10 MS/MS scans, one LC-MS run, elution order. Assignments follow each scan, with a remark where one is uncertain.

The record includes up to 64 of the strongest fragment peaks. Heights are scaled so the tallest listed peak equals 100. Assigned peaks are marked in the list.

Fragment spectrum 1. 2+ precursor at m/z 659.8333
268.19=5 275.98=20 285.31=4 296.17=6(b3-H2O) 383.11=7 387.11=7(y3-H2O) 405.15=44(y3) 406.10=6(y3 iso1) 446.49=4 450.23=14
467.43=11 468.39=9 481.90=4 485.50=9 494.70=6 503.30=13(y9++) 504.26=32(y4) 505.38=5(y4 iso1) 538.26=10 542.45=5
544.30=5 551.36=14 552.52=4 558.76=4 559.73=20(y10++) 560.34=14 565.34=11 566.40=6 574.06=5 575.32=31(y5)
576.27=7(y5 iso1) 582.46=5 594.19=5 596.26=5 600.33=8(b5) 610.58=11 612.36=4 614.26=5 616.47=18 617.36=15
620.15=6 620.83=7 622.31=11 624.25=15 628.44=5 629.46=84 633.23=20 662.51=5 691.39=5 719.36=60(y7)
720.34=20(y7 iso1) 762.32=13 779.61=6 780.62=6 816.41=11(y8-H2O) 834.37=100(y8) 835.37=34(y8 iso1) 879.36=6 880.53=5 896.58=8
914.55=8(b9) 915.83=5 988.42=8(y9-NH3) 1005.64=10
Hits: {"EALK[+43.0058]DGSAVETR": "90%"}
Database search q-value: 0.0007

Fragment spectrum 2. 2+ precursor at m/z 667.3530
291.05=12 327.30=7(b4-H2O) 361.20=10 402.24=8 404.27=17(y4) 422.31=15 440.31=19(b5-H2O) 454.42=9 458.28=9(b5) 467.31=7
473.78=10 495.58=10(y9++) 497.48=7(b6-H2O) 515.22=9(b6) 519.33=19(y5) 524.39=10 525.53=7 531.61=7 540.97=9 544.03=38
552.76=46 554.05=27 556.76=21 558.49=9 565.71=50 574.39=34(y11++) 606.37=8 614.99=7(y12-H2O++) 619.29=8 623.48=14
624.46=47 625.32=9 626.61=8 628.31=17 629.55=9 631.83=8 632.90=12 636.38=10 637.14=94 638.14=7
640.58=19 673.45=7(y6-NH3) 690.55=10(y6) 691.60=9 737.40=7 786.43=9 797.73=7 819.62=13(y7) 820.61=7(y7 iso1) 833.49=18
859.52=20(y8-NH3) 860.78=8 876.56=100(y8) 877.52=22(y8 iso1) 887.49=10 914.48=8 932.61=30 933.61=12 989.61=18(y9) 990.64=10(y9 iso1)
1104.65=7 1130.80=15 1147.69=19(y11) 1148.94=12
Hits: {"SVGTLGEK[+43.0058]DLSGK": "90%"}
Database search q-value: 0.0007

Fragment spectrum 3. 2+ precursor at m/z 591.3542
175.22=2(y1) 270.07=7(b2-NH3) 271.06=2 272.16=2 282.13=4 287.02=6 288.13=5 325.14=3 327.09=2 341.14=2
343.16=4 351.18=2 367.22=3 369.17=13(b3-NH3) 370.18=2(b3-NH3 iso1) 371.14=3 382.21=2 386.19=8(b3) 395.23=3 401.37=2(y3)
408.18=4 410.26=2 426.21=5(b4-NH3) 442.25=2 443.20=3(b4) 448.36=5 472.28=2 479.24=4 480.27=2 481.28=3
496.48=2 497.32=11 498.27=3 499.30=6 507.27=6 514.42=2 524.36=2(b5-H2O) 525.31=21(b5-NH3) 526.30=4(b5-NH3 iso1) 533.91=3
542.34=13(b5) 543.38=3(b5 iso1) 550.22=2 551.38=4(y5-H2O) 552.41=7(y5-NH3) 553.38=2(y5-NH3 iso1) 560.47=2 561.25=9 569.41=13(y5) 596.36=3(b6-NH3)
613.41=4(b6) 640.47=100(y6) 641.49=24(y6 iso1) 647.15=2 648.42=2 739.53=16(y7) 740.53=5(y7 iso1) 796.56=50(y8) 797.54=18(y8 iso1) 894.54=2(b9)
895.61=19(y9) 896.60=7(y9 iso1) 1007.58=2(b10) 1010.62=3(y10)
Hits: {"K[+43.0058]DVGVAPALIR": "75%", "[+43.0058]-KDVGVAPALIR": "10%"}

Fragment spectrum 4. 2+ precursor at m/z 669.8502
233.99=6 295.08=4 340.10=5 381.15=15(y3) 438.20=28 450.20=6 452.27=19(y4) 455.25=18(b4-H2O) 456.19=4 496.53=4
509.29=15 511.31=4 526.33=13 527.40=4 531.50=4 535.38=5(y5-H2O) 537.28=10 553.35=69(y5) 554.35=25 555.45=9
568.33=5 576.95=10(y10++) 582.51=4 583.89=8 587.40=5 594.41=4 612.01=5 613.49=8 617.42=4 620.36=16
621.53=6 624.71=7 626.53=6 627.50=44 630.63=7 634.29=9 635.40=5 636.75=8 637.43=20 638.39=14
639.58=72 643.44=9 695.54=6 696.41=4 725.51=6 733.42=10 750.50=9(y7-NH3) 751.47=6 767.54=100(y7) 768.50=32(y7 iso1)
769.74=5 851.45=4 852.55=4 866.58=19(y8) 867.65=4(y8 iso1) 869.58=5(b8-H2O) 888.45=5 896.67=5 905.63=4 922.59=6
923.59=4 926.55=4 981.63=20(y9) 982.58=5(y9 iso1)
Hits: {"EGK[+43.0058]DVTITAFSK": "65%", "[+43.0058]-EGKDVTITAFSK": "20%", "something unlisted": "15%"}

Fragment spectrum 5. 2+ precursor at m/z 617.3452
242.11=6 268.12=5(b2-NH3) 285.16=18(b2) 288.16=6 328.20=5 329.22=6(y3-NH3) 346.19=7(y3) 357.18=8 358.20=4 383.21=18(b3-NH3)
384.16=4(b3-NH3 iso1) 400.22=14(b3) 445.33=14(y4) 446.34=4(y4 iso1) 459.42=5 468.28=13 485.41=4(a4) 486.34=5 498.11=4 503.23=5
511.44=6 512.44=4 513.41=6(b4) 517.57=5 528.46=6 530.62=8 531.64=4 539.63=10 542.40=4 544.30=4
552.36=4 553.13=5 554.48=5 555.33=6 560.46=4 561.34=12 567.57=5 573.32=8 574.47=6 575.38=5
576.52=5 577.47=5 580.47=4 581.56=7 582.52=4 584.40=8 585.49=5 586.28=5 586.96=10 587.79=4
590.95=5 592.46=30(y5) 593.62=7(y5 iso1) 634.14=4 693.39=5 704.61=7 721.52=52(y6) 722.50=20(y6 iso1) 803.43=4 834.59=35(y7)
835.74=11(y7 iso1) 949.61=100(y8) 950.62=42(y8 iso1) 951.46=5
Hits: {"LK[+43.0058]DIEFVQAK": "85%", "something unlisted": "15%"}
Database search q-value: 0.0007

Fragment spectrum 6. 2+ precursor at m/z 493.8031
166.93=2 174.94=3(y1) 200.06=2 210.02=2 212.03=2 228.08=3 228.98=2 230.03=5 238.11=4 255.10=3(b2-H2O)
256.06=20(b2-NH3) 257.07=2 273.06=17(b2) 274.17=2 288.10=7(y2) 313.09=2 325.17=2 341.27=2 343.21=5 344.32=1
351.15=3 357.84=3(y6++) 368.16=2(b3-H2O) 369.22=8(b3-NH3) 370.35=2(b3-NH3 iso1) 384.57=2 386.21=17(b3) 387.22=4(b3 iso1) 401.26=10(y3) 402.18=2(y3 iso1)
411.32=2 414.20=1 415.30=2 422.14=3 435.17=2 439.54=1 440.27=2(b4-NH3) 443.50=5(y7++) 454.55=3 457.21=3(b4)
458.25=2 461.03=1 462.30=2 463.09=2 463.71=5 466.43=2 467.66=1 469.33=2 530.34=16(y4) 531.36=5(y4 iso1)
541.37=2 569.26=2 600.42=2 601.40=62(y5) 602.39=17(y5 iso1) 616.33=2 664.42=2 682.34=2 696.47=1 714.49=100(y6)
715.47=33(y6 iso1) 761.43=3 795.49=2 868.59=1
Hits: {"TK[+43.0058]IAELLR": "45%", "TK[+43.0058]LAELLR": "45%"}

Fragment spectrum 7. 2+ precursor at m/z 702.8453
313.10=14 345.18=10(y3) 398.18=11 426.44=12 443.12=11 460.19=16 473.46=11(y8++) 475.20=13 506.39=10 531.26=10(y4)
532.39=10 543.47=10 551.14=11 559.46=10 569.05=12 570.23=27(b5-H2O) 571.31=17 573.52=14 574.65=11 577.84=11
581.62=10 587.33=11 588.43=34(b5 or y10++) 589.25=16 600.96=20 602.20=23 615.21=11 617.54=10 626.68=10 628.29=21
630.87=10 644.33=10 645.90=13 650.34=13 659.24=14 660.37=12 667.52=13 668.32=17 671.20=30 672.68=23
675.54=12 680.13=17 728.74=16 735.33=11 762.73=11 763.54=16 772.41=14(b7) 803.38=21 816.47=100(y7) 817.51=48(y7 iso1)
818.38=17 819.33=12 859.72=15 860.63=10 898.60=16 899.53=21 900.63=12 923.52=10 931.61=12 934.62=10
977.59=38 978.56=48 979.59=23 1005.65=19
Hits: {"IDETEPSTWIGR at M+1": "99%"}

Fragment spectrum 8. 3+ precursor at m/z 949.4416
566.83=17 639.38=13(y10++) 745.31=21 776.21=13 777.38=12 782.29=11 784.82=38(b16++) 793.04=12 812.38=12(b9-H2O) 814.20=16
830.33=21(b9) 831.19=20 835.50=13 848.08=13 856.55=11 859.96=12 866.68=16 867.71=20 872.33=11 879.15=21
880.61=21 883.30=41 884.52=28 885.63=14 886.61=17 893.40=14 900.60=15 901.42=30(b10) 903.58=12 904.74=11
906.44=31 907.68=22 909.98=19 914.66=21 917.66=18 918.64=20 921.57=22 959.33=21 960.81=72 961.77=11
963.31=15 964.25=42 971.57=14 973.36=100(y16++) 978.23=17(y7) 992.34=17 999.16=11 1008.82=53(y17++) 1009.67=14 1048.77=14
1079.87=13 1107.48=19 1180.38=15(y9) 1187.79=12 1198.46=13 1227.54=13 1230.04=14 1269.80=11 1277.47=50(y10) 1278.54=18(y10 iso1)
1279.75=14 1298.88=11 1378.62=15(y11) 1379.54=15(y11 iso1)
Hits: {"TAGSGDNNLAPLDLQTPTTFENDYYK at M+1": "70%", "TAGSGDNNLAPLDLQ[+0.9840]TPTTFENDYYK": "15%", "something unlisted": "15%"}

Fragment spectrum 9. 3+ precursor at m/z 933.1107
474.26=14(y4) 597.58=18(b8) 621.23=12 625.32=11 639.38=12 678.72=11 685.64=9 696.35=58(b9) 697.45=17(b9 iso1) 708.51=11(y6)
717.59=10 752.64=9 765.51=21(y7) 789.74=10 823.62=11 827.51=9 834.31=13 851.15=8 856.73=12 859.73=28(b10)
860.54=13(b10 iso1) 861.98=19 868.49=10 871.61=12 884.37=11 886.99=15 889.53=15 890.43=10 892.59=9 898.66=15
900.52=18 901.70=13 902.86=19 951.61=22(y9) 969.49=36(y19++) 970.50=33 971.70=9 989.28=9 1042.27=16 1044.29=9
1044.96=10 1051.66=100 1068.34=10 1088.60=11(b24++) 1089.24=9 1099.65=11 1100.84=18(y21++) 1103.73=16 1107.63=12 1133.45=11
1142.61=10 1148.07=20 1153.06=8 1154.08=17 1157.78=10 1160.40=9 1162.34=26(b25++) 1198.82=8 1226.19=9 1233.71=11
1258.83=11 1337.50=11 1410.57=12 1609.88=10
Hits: {"AAGAAAALVYPDPLEYGGSAGEGSFPDSR at M+1": "90%"}
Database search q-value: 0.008

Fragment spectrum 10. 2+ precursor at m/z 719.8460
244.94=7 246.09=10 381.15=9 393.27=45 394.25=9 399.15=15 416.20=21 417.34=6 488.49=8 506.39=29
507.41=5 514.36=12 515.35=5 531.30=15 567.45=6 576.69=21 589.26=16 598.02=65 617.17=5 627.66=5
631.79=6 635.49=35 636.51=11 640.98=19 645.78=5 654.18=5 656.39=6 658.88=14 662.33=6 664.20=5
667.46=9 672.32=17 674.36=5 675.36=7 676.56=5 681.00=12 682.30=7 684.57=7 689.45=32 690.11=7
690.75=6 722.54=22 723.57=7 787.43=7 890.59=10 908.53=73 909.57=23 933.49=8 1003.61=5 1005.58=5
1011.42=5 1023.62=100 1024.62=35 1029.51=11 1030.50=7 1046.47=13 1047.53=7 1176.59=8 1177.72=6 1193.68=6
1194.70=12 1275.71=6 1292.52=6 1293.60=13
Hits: no reliable match

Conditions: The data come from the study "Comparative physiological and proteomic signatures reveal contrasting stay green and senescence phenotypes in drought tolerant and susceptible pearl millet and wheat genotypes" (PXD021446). The study's record names Triticum aestivum and [Pennisetum] glaucum subsp. monodii. Sample details: extract: total protein, SDS-PAGE pre-fractionated, in-gel tryptic digest. Proteins were cut into peptides with trypsin. Acquired on LTQ Orbitrap Elite with CID. Expect fragment mass errors of up to 0.5 m/z.